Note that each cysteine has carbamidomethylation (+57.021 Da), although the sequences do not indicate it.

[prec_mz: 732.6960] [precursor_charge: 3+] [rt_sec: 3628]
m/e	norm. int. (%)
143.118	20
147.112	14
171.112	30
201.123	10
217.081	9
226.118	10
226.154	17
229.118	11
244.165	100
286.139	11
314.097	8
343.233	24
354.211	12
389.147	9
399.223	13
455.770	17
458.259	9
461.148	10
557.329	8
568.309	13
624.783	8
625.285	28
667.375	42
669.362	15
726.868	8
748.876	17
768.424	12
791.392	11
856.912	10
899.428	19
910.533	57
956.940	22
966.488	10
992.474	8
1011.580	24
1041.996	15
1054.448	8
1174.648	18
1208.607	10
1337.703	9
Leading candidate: LGLDSEEDYYTPQKVDVPK - 99%
Chemical formula: C98H150N22O35
Mass error: +1.3 ppm
Cleavages seen: 15 of 18
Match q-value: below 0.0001
From protein: Serine/threonine-protein kinase Nek9 (NEK9, Q8TD19)
Location: 512-530
Organism: Homo sapiens
Peaks accounted for: 143.118 (a(2)), 147.112 (y(1)), 171.112 (b(2)), 201.123 (int. LD-CO), 217.081 (int. SE), 226.118 (int. PQ), 226.154 (y(2)-H2O), 229.118 (int. LD), 244.165 (y(2)), 286.139 (int. GLD), 343.233 (y(3)), 354.211 (int. PQK), 399.223 (b(4)), 455.770 (y(8)++), 458.259 (y(4)), 461.148 (int. DSEE), 557.329 (y(5)), 568.309 (int. PQKVD), 667.375 (int. PQKVDV), 669.362 (y(11)++), 726.868 (y(12)++), 791.392 (y(13)++), 899.428 (y(15)++), 910.533 (y(8)), 956.940 (y(16)++), 1011.580 (y(9)), 1041.996 (y(18)++), 1174.648 (y(10)), 1337.703 (y(11))

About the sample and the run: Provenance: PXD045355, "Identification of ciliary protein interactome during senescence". Sample source (organism): Homo sapiens. Experimental condition: strain: RPTEC/TERT1; material: renal proximal tubular epithelial cells; genotype: APEX2 only; extract: streptavidin enrichment of biotinylated proteins. enzyme=trypsin. The spectra were recorded on Q Exactive.